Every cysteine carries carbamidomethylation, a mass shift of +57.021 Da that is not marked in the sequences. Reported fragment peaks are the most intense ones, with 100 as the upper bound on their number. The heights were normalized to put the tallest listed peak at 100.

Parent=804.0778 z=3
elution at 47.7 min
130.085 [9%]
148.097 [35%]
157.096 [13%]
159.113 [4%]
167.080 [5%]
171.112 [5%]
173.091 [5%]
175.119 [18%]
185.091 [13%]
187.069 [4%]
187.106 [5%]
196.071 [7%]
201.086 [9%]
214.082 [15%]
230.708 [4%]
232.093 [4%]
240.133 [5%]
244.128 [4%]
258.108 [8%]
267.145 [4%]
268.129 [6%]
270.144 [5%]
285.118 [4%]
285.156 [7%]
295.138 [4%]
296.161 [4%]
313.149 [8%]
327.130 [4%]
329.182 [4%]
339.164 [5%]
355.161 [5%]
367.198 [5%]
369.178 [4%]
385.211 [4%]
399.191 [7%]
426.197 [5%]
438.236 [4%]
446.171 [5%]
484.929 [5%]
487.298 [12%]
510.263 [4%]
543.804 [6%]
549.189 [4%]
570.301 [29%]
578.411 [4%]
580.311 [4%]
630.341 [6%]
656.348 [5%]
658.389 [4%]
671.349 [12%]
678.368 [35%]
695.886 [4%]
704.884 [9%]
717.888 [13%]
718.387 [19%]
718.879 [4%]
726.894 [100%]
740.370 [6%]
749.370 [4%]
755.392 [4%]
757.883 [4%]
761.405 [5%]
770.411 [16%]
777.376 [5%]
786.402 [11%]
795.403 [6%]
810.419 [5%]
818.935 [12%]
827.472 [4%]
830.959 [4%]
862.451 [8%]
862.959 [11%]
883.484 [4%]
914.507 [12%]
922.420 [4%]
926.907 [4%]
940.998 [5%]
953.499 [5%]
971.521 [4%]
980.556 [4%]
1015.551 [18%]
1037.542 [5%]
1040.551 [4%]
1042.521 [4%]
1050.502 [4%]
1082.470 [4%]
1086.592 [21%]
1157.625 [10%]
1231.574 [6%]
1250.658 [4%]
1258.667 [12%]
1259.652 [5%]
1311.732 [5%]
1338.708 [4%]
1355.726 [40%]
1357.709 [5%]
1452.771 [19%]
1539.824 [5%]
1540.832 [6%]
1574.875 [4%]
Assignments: 157.096 is int GV, 159.113 is int SV-CO, 167.080 is int SP-H2O, 171.112 is int VA, 173.091 is int TA, 175.119 is y1+, 185.091 is int SP, 187.106 is int SV, 201.086 is int AE, 214.082 is b3-H2O+, 232.093 is b3+, 244.128 is int GVS, 258.108 is int AEG, 270.144 is int PTA, 296.161 is int PPT, 313.149 is b4-H2O+, 367.198 is int PPTA, 369.178 is int SPSP, 438.236 is int PPTAA, 543.804 is y11++, 570.301 is y6+, 671.349 is y7+, 678.368 is y14++, 717.888 is y15-H2O++, 718.387 is y15-NH3++, 726.894 is y15++, 761.405 is y16-H2O++, 770.411 is y16++, 810.419 is y17-NH3++, 818.935 is y17++, 827.472 is y8+, 862.451 is y18++, 862.959 is y18++ isotope, 914.507 is y9+, 1015.551 is y10+, 1040.551 is y22++, 1086.592 is y11+, 1157.625 is y12+, 1258.667 is y13+, 1338.708 is y14-NH3+, 1355.726 is y14+, 1452.771 is y15+, 1539.824 is y16+, 1540.832 is y16+ isotope
Sequences that fit: {"GSSVAEGVSPSPPTAATSK(+28.03)TPGPGSR": "high"}
Elemental formula: C101H168N30O38
Backbone bonds with an ion: 16 of 25
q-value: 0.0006
Source protein: Microtubule cross-linking factor 3 (Mtcl3, Q6NZL0)
Observed mass: 2409.212 Da

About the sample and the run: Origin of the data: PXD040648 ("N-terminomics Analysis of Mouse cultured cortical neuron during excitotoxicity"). Sample from Mus musculus. Experimental condition: strain: C57BL/6; material: primary cortical neurons (embryonic, 7 days in vitro); medium: neurobasal medium with B27; extract: N-terminal peptide enrichment (TAILS); fraction: fraction 1. The proteins were cleaved with trypsin. Spectra were recorded on LTQ Orbitrap using HCD fragmentation.